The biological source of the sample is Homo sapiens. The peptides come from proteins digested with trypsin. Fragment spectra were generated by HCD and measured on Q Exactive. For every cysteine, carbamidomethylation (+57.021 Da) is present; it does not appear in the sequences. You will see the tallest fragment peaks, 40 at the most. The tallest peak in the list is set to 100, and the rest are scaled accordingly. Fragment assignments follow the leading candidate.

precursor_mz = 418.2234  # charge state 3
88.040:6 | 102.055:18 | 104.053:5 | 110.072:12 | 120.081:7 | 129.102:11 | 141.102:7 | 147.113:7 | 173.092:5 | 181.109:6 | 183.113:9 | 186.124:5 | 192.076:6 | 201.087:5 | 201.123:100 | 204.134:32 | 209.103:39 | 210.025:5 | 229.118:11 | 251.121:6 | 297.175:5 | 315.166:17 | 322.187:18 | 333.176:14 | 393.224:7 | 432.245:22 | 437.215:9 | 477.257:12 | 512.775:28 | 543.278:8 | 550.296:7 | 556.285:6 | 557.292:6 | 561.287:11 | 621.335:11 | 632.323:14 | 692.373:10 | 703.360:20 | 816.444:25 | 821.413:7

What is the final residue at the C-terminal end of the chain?
K, lysine.

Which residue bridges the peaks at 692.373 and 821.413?
Delta = 129.040; match: glutamate (E) (residue mass 129.043).

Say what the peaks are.
88.040 (a1) | 102.055 (immonium E) | 110.072 (immonium H) | 129.102 (y1-H2O) | 147.113 (y1) | 173.092 (internal AE-CO) | 181.109 (internal AH-CO) | 186.124 (y2-H2O) | 201.087 (internal AE) | 201.123 (a2) | 204.134 (y2) | 209.103 (internal AH) | 229.118 (b2) | 315.166 (y3-H2O) | 322.187 (internal LAH) | 333.176 (y3) | 393.224 (internal AHLA) | 432.245 (y4) | 437.215 (b4) | 477.257 (y9(2+)) | 512.775 (y10(2+)) | 543.278 (y5-H2O) | 550.296 (b5) | 561.287 (y5) | 621.335 (b6) | 632.323 (y6) | 692.373 (b7) | 703.360 (y7) | 816.444 (y8) | 821.413 (b8)

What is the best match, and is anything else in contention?
#1 DLAHLAAEVEGK (confidence 0.99)